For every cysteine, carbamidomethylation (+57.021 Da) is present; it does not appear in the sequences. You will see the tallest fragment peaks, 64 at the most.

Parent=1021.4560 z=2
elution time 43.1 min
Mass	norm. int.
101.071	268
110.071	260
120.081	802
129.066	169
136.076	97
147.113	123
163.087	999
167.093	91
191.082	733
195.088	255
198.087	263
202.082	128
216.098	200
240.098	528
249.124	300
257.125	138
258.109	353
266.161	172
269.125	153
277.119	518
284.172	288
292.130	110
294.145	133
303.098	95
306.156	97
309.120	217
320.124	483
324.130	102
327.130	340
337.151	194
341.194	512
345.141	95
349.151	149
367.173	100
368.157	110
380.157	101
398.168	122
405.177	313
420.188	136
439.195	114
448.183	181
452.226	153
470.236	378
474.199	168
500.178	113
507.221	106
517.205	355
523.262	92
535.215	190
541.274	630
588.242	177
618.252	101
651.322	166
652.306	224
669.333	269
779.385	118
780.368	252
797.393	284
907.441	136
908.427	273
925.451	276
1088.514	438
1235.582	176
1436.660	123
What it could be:
  [Carbamyl]-FEQSASNFYQQQAEGHK (0.99)
Modified residues: carbamylation on the N-terminus
Theoretical neutral mass: 2040.8926 Da
Share of listed intensity explained: 81%
Cleavages seen: 15 of 16
Species: Homo sapiens
Residues whose order the peaks leave open: S6-N7
Peak labels: a1 = 163.087 | Imm-F = 120.081 | b1 = 191.082 | y5 = 541.274 | int EQ-18 = 240.098 | y3 = 341.194 | b2 = 320.124 | y9 = 1088.514 | y4 = 470.236 | b4-18 = 517.205 | int EQ = 258.109 | int EQS-18 = 327.130 | y2 = 284.172 | y7 = 797.393 | y8 = 925.451 | y8-17 = 908.427 | y6 = 669.333 | Imm-Q = 101.071 | int QS-18 = 198.087 | Imm-H = 110.071 | int GH = 195.088 | y7-17 = 780.368 | y6-17 = 652.306 | int QS = 216.098 | b4 = 535.215 | b3 = 448.183 | b5-18 = 588.242 | y10 = 1235.582 | y2-18 = 266.161 | y6-18 = 651.322 | y4-18 = 452.226 | int SNF = 349.151 | int QQ = 257.125 | y8-18 = 907.441 | a3 = 420.188 | int SN = 202.082 | y12 = 1436.660 | y1 = 147.113 | y7-18 = 779.385 | int FYQ = 439.195 | a2 = 292.130 | a4 = 507.221 | int EGH = 324.130 | Imm-Y = 136.076 | int EQS = 345.141 | y5-18 = 523.262 | int GH-28 = 167.093

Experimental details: Species: Homo sapiens. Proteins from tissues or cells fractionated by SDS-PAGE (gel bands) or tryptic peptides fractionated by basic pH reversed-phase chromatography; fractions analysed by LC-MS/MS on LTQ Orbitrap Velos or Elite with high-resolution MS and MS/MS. Experimental condition: clinical group: histologically normal; time: adult; material: CD4+ T cells; extract: basic reversed-phase peptide fractionation; method: basic reversed-phase fractionation, LTQ Orbitrap Velos; fraction: 01. For digestion, trypsin was used. MS/MS fragmentation: HCD.